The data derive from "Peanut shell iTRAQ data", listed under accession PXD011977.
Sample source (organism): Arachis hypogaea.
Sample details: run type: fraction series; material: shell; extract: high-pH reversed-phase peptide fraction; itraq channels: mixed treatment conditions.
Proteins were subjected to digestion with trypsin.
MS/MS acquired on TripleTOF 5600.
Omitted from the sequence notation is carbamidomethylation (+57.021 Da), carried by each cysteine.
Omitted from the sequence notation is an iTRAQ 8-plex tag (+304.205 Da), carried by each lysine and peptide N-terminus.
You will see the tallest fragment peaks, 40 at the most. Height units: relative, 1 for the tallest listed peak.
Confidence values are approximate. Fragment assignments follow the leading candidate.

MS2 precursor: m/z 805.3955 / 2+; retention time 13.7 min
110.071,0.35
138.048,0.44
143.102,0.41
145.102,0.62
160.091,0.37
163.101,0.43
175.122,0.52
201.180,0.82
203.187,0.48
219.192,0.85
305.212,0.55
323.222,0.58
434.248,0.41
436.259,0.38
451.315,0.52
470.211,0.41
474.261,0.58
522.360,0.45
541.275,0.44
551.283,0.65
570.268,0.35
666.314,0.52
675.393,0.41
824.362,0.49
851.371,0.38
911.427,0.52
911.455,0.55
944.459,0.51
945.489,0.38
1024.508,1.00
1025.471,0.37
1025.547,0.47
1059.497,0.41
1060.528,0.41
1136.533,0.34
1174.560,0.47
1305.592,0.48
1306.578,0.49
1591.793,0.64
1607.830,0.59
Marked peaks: 551.283 [b2] | 474.261 [y4] | 305.212 [intact tag] | 666.314 [b3] | 175.122 [y1] | 1174.560 [y12] | 1059.497 [y11] | 851.371 [b6] | 436.259 [b1] | 1136.533 [b9]
Candidates:
- MDDAGGAVDEVAR [0.99]
Molecular formula: C58[13C]7H108N19[15N]O25S
Intensity explained: 24%
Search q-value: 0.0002
Residues the ladder does not order: A4-G6, A7-D9, E10-A12